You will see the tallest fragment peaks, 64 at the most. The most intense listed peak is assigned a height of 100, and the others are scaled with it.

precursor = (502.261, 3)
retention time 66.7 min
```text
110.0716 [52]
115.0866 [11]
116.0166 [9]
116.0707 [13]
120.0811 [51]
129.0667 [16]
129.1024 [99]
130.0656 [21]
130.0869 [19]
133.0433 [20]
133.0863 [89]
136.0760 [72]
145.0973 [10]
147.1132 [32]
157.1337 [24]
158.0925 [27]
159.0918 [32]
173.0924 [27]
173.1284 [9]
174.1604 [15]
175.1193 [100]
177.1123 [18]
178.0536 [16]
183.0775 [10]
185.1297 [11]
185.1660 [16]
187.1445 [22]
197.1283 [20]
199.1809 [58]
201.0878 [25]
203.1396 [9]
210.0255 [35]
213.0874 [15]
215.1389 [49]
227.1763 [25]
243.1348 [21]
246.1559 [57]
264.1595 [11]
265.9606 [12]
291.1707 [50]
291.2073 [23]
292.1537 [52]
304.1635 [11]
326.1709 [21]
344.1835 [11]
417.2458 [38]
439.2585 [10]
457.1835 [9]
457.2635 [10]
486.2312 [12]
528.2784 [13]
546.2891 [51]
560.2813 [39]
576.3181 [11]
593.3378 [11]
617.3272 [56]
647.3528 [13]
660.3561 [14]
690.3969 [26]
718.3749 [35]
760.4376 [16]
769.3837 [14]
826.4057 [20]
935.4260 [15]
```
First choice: ILETLGC(+57.02)TAELER 99%
Matched intensity: 28%
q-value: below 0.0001
Annotation:
```text
110.0716 [52] "n/a"
115.0866 [11] "n/a"
116.0166 [9] "n/a"
116.0707 [13] "n/a"
120.0811 [51] "n/a"
129.0667 [16] "n/a"
129.1024 [99] "n/a"
130.0656 [21] "n/a"
130.0869 [19] "n/a"
133.0433 [20] "imm. C(cam)"
133.0863 [89] "n/a"
136.0760 [72] "n/a"
145.0973 [10] "n/a"
147.1132 [32] "n/a"
157.1337 [24] "n/a"
158.0925 [27] "y1-NH3"
159.0918 [32] "n/a"
173.0924 [27] "n/a"
173.1284 [9] "n/a"
174.1604 [15] "n/a"
175.1193 [100] "y1"
177.1123 [18] "n/a"
178.0536 [16] "n/a"
183.0775 [10] "n/a"
185.1297 [11] "n/a"
185.1660 [16] "n/a"
187.1445 [22] "n/a"
197.1283 [20] "n/a"
199.1809 [58] "a2"
201.0878 [25] "n/a"
203.1396 [9] "n/a"
210.0255 [35] "n/a"
213.0874 [15] "n/a"
215.1389 [49] "n/a"
227.1763 [25] "b2"
243.1348 [21] "n/a"
246.1559 [57] "n/a"
264.1595 [11] "n/a"
265.9606 [12] "n/a"
291.1707 [50] "n/a"
291.2073 [23] "n/a"
292.1537 [52] "n/a"
304.1635 [11] "y2"
326.1709 [21] "int. LET-H2O"
344.1835 [11] "int. LET"
417.2458 [38] "y3"
439.2585 [10] "b4-H2O"
457.1835 [9] "n/a"
457.2635 [10] "b4"
486.2312 [12] "n/a"
528.2784 [13] "y4-H2O"
546.2891 [51] "y4"
560.2813 [39] "n/a"
576.3181 [11] "n/a"
593.3378 [11] "n/a"
617.3272 [56] "y5"
647.3528 [13] "n/a"
660.3561 [14] "n/a"
690.3969 [26] "n/a"
718.3749 [35] "y6"
760.4376 [16] "n/a"
769.3837 [14] "n/a"
826.4057 [20] "n/a"
935.4260 [15] "y8"
```

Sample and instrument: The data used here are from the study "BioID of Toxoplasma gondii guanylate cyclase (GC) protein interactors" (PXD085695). Sampled organism(s): Toxoplasma gondii RH. The sample: strain: RH; material: tachyzoites (purified from human foreskin fibroblasts); treatment: biotin 160 µM; time: 18 h; medium: D10 medium on human foreskin fibroblasts; extract: streptavidin pull-down of biotinylated proteins, on-bead trypsin digest. The proteins underwent trypsin digestion. The experiment used Q Exactive as its mass spectrometer.